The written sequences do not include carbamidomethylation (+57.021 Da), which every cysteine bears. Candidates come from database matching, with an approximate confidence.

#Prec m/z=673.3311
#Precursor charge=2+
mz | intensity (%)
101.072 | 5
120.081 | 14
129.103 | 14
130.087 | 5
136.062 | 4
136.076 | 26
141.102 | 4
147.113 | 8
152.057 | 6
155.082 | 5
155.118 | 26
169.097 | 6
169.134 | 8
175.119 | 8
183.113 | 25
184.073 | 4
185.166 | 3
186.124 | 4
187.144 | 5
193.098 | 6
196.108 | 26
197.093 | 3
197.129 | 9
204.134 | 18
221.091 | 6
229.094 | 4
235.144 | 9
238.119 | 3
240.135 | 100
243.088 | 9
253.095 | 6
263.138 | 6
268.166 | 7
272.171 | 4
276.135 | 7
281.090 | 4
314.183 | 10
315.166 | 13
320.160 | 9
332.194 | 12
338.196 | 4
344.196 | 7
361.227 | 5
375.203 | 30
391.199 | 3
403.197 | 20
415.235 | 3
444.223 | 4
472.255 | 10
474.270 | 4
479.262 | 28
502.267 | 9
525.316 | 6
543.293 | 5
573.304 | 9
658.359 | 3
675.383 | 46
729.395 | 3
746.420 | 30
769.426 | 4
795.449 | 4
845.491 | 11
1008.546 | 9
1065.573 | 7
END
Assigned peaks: y1 +K (147.11) | y2 +G (204.13) | y3 +Q (332.19) | y4 +F (479.26) | y6 +PV (675.38) | y6 2+ (338.20) | y7 +A (746.42) | y8 +V (845.49) | y9 +Y (1008.55) | y10 +G (1065.57) | b2 +T(+79.97)V (281.09) | y1-H2O (129.10) | y1-NH3 (130.09) | y2-H2O (186.12) | y3-H2O (314.18) | y3-NH3 (315.17) | y6-NH3 (658.36) | y7-NH3 (729.40) | b2-H3PO4 (183.11) | b3-H3PO4 (240.14) | b4-H3PO4 (403.20) | b5-H3PO4 (502.27) | b6-H3PO4 (573.30) | b8-H3PO4 (769.43) | a2 (253.10) | int AP-CO (141.10) | int AP (169.10) | int PV-CO (169.13) | int GY-CO (193.10) | int PV (197.13) | int GY (221.09) | int YV-CO (235.14) | int YV (263.14) | int VAP (268.17) | int FQ (276.14) | int VGY (320.16) | int PVF (344.20) | int VFQ (375.20) | int GYVA (391.20) | int APVF (415.24) | int PVFQ (472.26) | Q immonium (101.07) | F immonium (120.08) | Y immonium (136.08)
Likeliest peptide: T(+79.97)VGYVAPVFQGK
Est. probability: 99%
Modified residues: phosphorylation on T1; Elemental formula: C60H93N14O19P; Calculated monoisotopic mass: 1344.6479 Da; Precursor mass error: -0.2 ppm; Cleavages seen: 9 of 11; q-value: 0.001; From protein: NAD-specific glutamate dehydrogenase (gdh-1, P00365); Protein's organism: Neurospora crassa; Neutral mass: 1344.648 Da; Stretches of unproven order: T1-V2, P7-V8

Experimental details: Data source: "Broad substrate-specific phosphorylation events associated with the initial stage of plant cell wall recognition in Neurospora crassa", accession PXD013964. The sample was sourced from Neurospora crassa. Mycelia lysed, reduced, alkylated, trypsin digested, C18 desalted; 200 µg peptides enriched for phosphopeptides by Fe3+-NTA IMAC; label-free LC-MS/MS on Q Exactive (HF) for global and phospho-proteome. Digestion of the proteins employed trypsin.